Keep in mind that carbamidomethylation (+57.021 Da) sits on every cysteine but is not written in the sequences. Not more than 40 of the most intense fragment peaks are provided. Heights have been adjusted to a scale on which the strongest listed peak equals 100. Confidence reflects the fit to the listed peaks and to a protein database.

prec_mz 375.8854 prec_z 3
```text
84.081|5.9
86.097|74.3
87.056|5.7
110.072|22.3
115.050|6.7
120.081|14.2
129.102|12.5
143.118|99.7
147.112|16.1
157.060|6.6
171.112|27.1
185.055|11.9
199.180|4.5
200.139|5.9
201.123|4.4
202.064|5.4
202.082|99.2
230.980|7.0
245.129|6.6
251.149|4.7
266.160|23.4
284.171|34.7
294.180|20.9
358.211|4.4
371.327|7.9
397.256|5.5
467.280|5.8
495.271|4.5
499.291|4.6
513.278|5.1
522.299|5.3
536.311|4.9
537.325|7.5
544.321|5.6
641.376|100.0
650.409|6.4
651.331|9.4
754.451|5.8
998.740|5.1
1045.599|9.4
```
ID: AVSNIPFIHK
Certainty: 99%
Modifications: none
Molecular formula: C53H84N14O13
Monoisotopic mass: 1124.6342 Da
Share of listed intensity explained: 79%
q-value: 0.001
Observed mass: 1124.634 Da
Residues whose order the peaks leave open: A1-V2, S3-I5
Peak assignments: [(641.38, "y5"), (143.12, "a2"), (202.08, "int. SN"), (86.10, "imm L/I"), (284.17, "y2"), (171.11, "b2"), (266.16, "y2-H2O"), (110.07, "imm H"), (147.11, "y1"), (120.08, "imm F"), (129.10, "y1-H2O"), (245.13, "int. PF"), (84.08, "imm K-NH3"), (87.06, "imm N"), (544.32, "y4"), (397.26, "y3"), (251.15, "int. IH"), (495.27, "int. PFIH"), (358.21, "int. IPF")]

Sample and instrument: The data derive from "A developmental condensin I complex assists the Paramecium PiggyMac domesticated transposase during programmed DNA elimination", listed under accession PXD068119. The sample originates from Paramecium tetraurelia. Proteins were cut into peptides with trypsin. The mass spectrometer was timsTOF Pro 2.